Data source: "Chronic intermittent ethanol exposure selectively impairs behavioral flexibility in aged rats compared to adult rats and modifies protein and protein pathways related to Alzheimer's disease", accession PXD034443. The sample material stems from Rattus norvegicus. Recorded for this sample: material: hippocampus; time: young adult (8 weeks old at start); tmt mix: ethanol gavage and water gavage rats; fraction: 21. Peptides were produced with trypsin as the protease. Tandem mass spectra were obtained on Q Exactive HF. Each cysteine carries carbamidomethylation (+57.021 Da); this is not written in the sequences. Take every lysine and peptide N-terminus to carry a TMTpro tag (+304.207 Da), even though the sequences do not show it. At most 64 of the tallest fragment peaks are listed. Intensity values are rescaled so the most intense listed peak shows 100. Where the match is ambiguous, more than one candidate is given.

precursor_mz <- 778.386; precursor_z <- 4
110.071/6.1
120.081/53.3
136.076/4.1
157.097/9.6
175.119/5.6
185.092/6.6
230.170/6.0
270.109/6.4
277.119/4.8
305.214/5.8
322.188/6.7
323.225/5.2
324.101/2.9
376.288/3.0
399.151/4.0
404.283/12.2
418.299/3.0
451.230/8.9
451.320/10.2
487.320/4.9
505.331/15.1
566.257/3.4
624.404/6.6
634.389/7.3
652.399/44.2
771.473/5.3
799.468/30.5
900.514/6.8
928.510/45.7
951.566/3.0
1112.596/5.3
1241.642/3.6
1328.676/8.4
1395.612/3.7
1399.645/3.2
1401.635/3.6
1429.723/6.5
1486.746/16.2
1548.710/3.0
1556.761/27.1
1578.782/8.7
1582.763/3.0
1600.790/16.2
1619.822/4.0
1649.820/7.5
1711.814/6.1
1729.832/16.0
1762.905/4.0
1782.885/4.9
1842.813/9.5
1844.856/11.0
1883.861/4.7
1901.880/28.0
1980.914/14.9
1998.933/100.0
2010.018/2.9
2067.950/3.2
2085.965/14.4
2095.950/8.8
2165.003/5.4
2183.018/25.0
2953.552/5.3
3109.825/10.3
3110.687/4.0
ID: VTFFEPSPGDENGTSNKEDEFR 99%
Calculated monoisotopic mass: 3109.5126 Da | Cleavages seen: 19 of 21 | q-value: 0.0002 | Organism: Rattus norvegicus | Stretches of unproven order: N16-E18
Peak identities: 120.081 imm F, 157.097 int(PS-28), 175.119 y1, 185.092 int(PS), 270.109 int(PGD), 277.119 int(FE), 305.214 tag ion, 322.188 y2, 376.288 a1, 399.151 int(PGDE), 404.283 b1, 451.230 y3, 487.320 b2-18, 505.331 b2, 566.257 y4, 624.404 a3, 634.389 b3-18, 652.399 b3, 771.473 a4, 799.468 b4, 900.514 a5, 928.510 b5, 1112.596 b7, 1241.642 y7, 1328.676 y8, 1429.723 y9, 1486.746 y10, 1600.790 y11, 1711.814 y12-18, 1729.832 y12, 1844.856 y13, 1883.861 y14-18, 1901.880 y14, 1980.914 y15-18, 1998.933 y15, 2067.950 y16-18, 2085.965 y16, 2165.003 y17-18, 2183.018 y17